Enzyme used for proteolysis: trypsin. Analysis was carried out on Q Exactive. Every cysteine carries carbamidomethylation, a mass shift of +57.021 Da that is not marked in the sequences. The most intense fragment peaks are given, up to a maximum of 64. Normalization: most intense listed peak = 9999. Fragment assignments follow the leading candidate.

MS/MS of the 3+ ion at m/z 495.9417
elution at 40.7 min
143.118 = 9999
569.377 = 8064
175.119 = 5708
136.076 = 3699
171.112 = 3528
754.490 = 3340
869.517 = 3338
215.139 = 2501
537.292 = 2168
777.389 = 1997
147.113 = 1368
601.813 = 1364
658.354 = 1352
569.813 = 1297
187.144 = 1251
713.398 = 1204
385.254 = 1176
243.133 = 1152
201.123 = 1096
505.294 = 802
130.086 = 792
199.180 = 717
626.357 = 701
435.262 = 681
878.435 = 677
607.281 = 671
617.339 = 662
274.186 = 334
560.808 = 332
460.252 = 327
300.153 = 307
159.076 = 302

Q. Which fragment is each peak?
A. {"y(1)": 175.119, "y(2)": 274.186, "y(5)": 569.377, "y(7)": 754.490, "y(8)": 869.517, "y(8)++": 435.262, "y(10)++": 537.292, "y(11)++": 601.813, "y(12)++": 658.354, "b(2)": 171.112, "y(10)-CH4SO++": 505.294, "y(11)-CH4SO++": 569.813, "y(12)-CH4SO++": 626.357, "a(2)": 143.118, "int(LE-CO)": 215.139, "int(LE)": 243.133, "int(LEG)": 300.153}

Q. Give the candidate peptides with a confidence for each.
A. AVLEGM(+15.99)N(+0.98)GKPVVVR (firm, 99%)

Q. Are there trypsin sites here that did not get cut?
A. Count: 0.

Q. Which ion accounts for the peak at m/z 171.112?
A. The signal at m/z 171.112 corresponds to b(2), namely the first 2 residues (AV), charge 1+.